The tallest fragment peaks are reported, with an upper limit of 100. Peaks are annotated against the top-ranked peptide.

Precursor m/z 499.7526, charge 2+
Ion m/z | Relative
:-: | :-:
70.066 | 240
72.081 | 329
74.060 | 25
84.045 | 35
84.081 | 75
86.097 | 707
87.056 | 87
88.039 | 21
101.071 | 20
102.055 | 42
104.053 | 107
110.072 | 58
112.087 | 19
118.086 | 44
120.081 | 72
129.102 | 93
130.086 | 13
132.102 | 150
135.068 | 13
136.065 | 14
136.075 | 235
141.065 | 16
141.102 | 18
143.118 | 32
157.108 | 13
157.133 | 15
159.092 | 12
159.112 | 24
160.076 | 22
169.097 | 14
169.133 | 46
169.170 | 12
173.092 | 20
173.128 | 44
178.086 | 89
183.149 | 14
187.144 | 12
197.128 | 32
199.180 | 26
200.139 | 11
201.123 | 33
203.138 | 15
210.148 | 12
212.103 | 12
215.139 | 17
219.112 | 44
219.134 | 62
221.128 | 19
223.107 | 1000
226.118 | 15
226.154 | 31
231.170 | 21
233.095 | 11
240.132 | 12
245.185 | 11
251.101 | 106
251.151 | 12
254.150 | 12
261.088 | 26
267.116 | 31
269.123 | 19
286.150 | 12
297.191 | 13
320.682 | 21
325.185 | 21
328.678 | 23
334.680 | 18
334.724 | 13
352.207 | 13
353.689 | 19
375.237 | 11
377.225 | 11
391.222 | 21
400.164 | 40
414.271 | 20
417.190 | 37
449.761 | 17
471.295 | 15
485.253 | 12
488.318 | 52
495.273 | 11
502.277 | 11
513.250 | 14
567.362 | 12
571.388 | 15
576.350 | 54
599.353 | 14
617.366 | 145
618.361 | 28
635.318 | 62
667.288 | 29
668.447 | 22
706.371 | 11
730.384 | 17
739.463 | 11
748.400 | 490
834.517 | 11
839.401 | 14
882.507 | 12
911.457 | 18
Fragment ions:
- 132.102: y1 +L
- 219.134: y2 +S
- 488.318: y4 +RL
- 617.366: y5 +E
- 748.400: y6 +M
- 911.457: y7 +Y
- 251.101: b2 +SY
- 667.288: b5 +MER
- 201.123: y2-H2O
- 471.295: y4-NH3
- 599.353: y5-H2O
- 730.384: y6-H2O
- 233.095: b2-H2O
- 223.107: a2
- 261.088: internal-ME
- 286.150: internal-ER
- 417.190: internal-MER
- 84.045: Imm-E-H2O
- 86.097: Imm-L/I
- 102.055: Imm-E
- 104.053: Imm-M
- 112.087: Imm-R-NH3
- 136.075: Imm-Y
Best candidate: SYMERLSL, 0.99
Chemical formula: C43H71N11O14S | Error: +0.4 ppm | Backbone bonds with an ion: 7 of 7 | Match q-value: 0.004 | Precursor neutral mass: 997.491 Da | Stretches of unproven order: none

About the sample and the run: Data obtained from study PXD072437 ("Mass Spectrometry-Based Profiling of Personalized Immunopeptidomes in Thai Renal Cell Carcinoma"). Organism: Homo sapiens. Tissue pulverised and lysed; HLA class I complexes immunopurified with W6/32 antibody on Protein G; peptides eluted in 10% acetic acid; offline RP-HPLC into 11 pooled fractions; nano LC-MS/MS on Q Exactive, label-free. Sample conditions: material: kidney tumour tissue; clinical group: renal cell carcinoma; extract: HLA class I immunopeptides (W6/32 immunoprecipitation); fraction: 4. These peptides were analyzed without prior protease digestion. These spectra were measured on Q Exactive HF.